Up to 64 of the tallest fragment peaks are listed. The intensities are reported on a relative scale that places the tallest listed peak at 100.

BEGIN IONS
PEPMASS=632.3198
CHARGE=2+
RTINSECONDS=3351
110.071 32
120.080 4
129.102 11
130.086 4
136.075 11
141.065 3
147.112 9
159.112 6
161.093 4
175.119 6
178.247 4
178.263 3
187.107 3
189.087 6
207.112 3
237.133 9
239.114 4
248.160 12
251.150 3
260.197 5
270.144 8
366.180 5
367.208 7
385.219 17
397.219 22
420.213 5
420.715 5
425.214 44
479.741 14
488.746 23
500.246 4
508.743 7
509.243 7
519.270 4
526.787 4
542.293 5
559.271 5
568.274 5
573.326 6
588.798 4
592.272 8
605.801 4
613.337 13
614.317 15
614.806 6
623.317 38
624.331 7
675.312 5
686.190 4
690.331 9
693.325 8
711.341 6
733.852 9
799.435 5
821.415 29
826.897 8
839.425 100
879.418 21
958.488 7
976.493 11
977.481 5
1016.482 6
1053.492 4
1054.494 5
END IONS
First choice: STVHPEIDHTK
Reliability: 0.99
Other contenders: none
Modified residues: none
Chemical formula: C54H86N16O19
Precursor mass error: -0.4 ppm
Intensity explained: 73%
Bond coverage: 9 of 10
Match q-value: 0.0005
Measured neutral mass: 1262.625 Da
Termini: one end was not made by the enzyme
Peak identities: 110.07 = imm(H), 129.10 = y1-H2O, 130.09 = y1-NH3, 147.11 = y1, 161.09 = a2, 189.09 = b2, 237.13 = int. VH, 239.11 = int. HT, 248.16 = y2, 270.14 = b3-H2O, 366.18 = int. IDH, 367.21 = y3-H2O, 385.22 = y3, 397.22 = a4, 420.21 = y7++, 420.72 = y7++ 13C, 425.21 = b4, 479.74 = y8-H2O++, 488.75 = y8++, 500.25 = y4, 508.74 = b9++, 509.24 = b9++ 13C, 559.27 = b10++, 588.80 = y10++, 592.27 = int. PEIDH, 613.34 = y5, 623.32 = parent-H2O++, 821.42 = y7-H2O, 839.43 = y7, 879.42 = b8, 976.49 = y8, 1016.48 = b9

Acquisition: Sample conditions: organism: Saccharomyces cerevisiae. Cleavage enzyme: trypsin. The peptide ions were fragmented by HCD.